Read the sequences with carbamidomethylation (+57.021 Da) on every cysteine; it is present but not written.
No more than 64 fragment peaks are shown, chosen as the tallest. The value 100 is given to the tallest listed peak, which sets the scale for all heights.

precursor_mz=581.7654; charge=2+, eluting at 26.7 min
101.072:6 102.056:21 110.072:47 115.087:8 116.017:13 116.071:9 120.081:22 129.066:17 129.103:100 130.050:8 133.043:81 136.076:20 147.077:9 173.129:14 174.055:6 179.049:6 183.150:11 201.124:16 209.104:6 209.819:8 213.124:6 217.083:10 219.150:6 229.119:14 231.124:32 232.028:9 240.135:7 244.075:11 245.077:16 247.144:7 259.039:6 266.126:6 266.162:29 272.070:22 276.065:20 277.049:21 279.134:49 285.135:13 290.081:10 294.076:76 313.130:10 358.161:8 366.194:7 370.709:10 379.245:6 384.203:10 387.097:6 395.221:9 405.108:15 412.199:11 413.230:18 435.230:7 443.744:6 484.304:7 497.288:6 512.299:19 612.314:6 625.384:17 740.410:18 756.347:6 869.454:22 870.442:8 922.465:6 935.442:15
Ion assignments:
294.076,y2
266.162,b2
413.230,b3
512.299,b4
625.384,b5
740.410,b6
370.709,b6++
869.454,b7
435.230,b7++
276.065,y2-H2O
405.108,y3-H2O
395.221,b3-H2O
484.304,a4
358.161,int LDE
384.203,int HFV
497.288,int HFVL
102.056,E immonium
110.072,H immonium
120.081,F immonium
133.043,C(cam) immonium
Possible identities:
  KHFVLDECD (0.99)
Mods: only the fixed ones | Molecular formula: C50H75N13O17S | Monoisotopic mass: 1161.5125 Da | Mass error: +3.3 ppm | Intensity explained: 44% | Backbone bonds with an ion: 6 of 8 | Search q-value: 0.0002 | Order not shown by the fragments: K1-H2, C8-D9

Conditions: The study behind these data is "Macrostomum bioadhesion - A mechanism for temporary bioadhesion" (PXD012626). This sample is of Macrostomum lignano origin. Sample conditions: strain: DV1; material: tail tissue; extract: deglycosylated. Digested with Lys-N. Run on Q Exactive, fragmented with HCD.